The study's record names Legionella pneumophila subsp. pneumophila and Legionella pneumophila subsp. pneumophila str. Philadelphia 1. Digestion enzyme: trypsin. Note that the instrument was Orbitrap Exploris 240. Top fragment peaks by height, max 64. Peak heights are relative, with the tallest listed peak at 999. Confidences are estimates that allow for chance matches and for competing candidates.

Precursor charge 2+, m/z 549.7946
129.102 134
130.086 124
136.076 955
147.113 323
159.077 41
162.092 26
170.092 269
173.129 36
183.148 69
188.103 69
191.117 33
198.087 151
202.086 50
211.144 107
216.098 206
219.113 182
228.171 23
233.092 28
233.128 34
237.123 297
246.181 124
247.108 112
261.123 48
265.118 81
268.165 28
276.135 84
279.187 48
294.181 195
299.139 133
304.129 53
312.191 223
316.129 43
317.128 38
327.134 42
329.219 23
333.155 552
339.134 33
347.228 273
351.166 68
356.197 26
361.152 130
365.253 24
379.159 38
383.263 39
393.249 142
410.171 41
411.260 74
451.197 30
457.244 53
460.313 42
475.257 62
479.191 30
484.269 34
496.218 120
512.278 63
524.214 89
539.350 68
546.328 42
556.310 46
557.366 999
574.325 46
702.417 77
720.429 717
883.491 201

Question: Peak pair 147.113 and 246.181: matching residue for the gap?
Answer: The gap amounts to 99.068; the matching residue is valine (V) at residue mass 99.068.

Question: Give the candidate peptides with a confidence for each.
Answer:
1. GGTYYPLTVK [99%]

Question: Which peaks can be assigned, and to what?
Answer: 129.102 y1-H2O | 130.086 y1-NH3 | 136.076 Imm-Y | 147.113 y1 | 159.077 int. GT | 183.148 int. PL-CO | 188.103 a3 | 198.087 b3-H2O | 211.144 int. PL | 216.098 b3 | 228.171 y2-H2O | 233.128 int. YP-CO | 237.123 int. TY-CO | 246.181 y2 | 247.108 int. TY-H2O | 261.123 int. YP | 265.118 int. TY | 279.187 y5++ | 294.181 int. PLT-H2O | 299.139 int. YY-CO | 312.191 int. PLT | 327.134 int. YY | 329.219 y3-H2O | 347.228 y3 | 351.166 a4 | 361.152 b4-H2O | 379.159 b4 | 411.260 int. PLTV | 460.313 y4 | 475.257 int. YPLT | 512.278 y9-H2O++ | 524.214 b5-H2O | 539.350 y5-H2O | 557.366 y5 | 702.417 y6-H2O | 720.429 y6 | 883.491 y7

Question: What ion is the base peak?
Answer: It is y5 at m/z 557.366: the last 5 residues (PLTVK), charge 1+.

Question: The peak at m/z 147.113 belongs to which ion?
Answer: Ion: y1. m/z: 147.113. Corresponds to the last residue (K), charge 1+.

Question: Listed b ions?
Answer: b3 and b4.

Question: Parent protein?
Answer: Propionyl CoA carboxylase beta subunit (lpg1827, Q5ZUH1, Legionella pneumophila), residues 114 to 123.